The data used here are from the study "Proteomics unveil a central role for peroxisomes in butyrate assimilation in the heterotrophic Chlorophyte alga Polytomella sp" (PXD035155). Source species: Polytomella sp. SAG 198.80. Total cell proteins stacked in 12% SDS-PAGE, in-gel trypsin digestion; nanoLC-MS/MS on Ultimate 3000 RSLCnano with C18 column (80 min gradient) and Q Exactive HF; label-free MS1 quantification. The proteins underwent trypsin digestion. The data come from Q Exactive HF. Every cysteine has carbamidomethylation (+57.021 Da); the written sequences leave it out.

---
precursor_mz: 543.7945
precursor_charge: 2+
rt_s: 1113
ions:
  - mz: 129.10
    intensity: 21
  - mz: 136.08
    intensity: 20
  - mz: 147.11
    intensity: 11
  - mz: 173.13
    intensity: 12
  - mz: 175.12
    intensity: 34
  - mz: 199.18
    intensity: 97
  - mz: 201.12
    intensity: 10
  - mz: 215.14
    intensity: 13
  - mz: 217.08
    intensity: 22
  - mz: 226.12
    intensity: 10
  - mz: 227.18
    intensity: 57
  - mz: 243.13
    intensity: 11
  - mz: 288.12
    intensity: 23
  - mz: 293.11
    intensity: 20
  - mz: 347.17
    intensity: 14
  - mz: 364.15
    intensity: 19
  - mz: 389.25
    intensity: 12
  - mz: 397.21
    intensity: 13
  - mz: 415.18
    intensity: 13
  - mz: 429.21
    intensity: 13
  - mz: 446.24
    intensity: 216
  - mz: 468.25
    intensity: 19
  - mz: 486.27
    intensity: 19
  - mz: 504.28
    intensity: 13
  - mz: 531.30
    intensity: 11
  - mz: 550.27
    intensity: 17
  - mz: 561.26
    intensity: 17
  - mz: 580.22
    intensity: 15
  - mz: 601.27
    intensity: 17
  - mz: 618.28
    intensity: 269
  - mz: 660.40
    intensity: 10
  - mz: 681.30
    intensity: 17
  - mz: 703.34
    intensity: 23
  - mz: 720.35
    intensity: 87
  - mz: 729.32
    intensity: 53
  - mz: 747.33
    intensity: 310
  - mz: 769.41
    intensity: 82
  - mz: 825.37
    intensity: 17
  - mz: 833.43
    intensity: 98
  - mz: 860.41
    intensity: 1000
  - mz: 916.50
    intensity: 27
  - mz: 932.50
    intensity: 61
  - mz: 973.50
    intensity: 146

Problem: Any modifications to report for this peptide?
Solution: No.

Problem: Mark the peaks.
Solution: y1 (175.12) | a2 (199.18) | int LE-CO (215.14) | b2 (227.18) | int LE (243.13) | y3 (347.17) | int LEGD (415.18) | y4-NH3 (429.21) | y4 (446.24) | y5 (561.26) | y6 (618.28) | y7-H2O (729.32) | y7 (747.33) | y8 (860.41) | y9 (973.50)

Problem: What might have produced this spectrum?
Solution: IILEGDVGDR
Probability correct: 99%
Close rivals: none

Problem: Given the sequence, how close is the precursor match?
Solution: Using the theoretical m/z of 543.7931, one obtains an error of +2.5 ppm.

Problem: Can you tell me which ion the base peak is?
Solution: It is y8 at m/z 860.41: the last 8 residues (LEGDVGDR), charge 1+.

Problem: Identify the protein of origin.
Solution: cGMP-dependent protein kinase (PPAR00522_LOCUS3358, A0A7S0USJ8, Polytomella parva), residues 218 to 227.